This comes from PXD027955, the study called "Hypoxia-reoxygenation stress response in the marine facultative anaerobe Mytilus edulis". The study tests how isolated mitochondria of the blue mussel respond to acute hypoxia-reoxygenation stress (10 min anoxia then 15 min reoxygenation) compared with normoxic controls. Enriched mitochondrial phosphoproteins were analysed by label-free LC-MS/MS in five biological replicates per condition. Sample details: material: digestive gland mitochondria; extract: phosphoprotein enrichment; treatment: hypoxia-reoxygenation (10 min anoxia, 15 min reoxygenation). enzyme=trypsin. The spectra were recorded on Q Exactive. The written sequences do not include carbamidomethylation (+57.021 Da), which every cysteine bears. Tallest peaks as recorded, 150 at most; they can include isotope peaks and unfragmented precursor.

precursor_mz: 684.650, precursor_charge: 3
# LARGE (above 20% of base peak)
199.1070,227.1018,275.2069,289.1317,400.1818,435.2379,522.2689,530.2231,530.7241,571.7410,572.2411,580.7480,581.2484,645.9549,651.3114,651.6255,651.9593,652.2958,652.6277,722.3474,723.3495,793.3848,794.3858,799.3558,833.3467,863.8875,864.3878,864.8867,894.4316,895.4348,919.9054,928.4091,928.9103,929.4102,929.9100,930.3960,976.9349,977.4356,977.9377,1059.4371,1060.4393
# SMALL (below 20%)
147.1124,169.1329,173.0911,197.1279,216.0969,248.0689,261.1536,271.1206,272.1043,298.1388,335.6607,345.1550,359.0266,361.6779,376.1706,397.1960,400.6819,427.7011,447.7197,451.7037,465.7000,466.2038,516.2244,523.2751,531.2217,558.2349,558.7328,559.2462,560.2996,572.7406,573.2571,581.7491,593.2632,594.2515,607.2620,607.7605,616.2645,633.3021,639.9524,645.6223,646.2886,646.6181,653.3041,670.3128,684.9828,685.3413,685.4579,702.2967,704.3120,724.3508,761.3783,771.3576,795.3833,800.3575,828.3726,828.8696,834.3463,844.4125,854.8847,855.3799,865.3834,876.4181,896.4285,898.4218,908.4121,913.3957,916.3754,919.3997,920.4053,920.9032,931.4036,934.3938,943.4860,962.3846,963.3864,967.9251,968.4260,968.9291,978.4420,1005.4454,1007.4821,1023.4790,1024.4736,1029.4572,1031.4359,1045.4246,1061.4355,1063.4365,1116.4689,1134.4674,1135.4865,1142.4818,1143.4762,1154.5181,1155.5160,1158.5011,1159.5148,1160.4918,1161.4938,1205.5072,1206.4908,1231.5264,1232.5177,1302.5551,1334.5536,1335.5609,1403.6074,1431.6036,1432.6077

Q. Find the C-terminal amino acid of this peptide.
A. It is lysine (K).

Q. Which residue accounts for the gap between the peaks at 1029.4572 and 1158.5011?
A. Observed 129.0439, residue mass 129.0426, matched to glutamate (E).

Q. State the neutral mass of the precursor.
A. Mass (neutral) 2050.928 Da, computed as (m/z − 1.00728) × 3.

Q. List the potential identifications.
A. VPEATRDEMETAAESCKK
Reliability: 0.99

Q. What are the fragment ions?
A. 147.1124 y1+, 169.1329 a2+, 197.1279 b2+, 275.2069 y2+, 298.1388 internal PEA, 361.6779 y6++, 397.1960 y7++, 435.2379 y3+, 447.7197 y8++, 522.2689 y4+, 523.2751 y4+ isotope, 633.3021 y5-H2O+, 651.3114 y5+, 651.6255 y17+++, 651.9593 y17+++ isotope, 652.2958 y17+++ 2nd isotope, 652.6277 y17+++ 3rd isotope, 670.3128 internal PEATRD, 722.3474 y6+, 723.3495 y6+ isotope, 724.3508 y6+ 2nd isotope, 793.3848 y7+, 794.3858 y7+ isotope, 795.3833 y7+ 2nd isotope, 828.3726 y14++, 828.8696 y14++ isotope, 854.8847 y15-H2O++, 855.3799 y15-H2O++ isotope, 863.8875 y15++, 864.3878 y15++ isotope, 864.8867 y15++ 2nd isotope, 865.3834 y15++ 3rd isotope, 876.4181 y8-H2O+, 894.4316 y8+, 895.4348 y8+ isotope, 898.4218 b8+, 919.3997 y16-H2O++, 919.9054 y16-H2O++ isotope, 920.4053 y16-H2O++ 2nd isotope, 920.9032 y16-H2O++ 3rd isotope, 928.4091 y16++, 928.9103 y16++ isotope, 929.4102 y16++ 2nd isotope, 929.9100 y16++ 3rd isotope, 967.9251 y17-H2O++, 968.4260 y17-NH3++, 968.9291 y17-NH3++ isotope, 976.9349 y17++, 977.4356 y17++ isotope, 977.9377 y17++ 2nd isotope, 978.4420 y17++ 3rd isotope, 1023.4790 y9+, 1024.4736 y9+ isotope, 1029.4572 b9+, 1154.5181 y10+, 1155.5160 y10+ isotope, 1158.5011 b10+